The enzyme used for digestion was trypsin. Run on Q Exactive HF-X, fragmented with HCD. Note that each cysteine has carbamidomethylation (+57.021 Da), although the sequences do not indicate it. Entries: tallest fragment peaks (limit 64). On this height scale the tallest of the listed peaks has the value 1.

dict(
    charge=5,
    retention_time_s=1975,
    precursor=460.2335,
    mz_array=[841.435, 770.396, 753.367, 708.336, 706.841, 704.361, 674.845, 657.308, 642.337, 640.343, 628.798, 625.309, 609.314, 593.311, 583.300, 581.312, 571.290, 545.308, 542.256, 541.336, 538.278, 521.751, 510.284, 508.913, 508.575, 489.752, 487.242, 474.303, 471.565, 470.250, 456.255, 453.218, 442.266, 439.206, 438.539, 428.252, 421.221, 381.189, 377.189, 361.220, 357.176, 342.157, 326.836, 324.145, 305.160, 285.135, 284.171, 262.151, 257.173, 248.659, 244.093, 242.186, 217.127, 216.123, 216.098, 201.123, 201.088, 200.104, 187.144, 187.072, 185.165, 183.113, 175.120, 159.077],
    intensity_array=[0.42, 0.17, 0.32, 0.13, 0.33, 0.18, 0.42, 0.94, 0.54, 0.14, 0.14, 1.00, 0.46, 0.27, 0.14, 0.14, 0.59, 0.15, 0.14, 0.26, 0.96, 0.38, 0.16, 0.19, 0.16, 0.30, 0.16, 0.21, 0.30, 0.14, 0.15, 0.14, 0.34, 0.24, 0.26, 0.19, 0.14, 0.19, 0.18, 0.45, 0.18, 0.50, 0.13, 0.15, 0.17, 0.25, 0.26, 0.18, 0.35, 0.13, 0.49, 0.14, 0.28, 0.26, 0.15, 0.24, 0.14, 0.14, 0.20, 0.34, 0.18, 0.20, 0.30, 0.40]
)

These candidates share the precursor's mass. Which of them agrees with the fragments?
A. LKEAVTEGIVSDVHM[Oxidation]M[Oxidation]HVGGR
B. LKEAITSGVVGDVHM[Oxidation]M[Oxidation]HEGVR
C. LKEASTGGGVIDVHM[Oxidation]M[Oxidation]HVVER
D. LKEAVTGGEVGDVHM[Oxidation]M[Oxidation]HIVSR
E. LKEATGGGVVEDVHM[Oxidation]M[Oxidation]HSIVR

Answer D: LKEAVTGGEVGDVHM[Oxidation]M[Oxidation]HIVSR.

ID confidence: secure
Fragment ions: y(1) = 175.120, internal TGG = 216.098, b(2) = 242.186, internal GGE = 244.093, y(2) = 262.151, y(3) = 361.220, y(9)^3 = 381.189, y(7)-64^2 = 421.221, internal KEAV = 428.252, y(11)^3 = 438.539, b(4) = 442.266, y(7)^2 = 453.218, y(12)^3 = 471.565, y(4) = 474.303, y(8)-64^2 = 489.752, y(8)^2 = 521.751, b(5) = 541.336, y(9)^2 = 571.290, y(11)-64^2 = 625.309, y(10)^2 = 628.798, y(11)^2 = 657.308, y(12)-64^2 = 674.845, y(12)^2 = 706.841, b(20)^3 = 708.336, y(7)-64 = 841.435